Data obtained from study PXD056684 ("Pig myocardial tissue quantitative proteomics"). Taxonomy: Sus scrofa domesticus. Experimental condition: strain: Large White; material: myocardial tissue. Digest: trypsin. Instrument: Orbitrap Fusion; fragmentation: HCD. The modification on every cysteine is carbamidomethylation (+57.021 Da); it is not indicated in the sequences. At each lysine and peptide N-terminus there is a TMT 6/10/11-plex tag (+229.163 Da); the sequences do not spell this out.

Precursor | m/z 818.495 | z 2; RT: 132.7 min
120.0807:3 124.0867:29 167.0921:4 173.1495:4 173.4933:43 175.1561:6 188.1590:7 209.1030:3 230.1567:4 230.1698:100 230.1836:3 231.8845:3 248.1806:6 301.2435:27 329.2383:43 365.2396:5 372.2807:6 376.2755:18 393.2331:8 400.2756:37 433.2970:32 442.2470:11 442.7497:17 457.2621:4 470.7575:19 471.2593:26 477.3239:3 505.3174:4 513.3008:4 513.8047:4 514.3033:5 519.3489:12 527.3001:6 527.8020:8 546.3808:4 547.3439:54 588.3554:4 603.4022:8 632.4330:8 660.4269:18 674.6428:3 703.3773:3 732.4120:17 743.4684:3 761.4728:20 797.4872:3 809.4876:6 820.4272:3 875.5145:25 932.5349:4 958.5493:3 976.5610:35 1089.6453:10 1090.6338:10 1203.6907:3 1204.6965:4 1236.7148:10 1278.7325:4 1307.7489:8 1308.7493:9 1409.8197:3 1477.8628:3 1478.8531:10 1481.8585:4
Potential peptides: {"VAFITGGGTGIGK": "very high"}
Modified residues: only the fixed ones
Molecular formula: C69[13C]8H128N16[15N]2O20
Matched intensity: 63%
Cleavages seen: 11 of 12
Observed mass: 1634.975 Da
Residues the ladder does not order: none
Labelled peaks: 120.0807 is imm F, 230.1698 is tag ion, 301.2435 is a1, 329.2383 is b1, 372.2807 is a2, 376.2755 is y1, 400.2756 is b2, 433.2970 is y2, 519.3489 is a3, 546.3808 is y3, 547.3439 is b3, 603.4022 is y4, 632.4330 is a4, 660.4269 is b4, 743.4684 is b5-H2O, 761.4728 is b5, 809.4876 is precursor-H2O++, 875.5145 is b7, 932.5349 is b8, 958.5493 is y9-H2O, 976.5610 is y9, 1089.6453 is y10, 1203.6907 is b11, 1204.6965 is b11 isotope, 1236.7148 is y11, 1307.7489 is y12, 1308.7493 is y12 isotope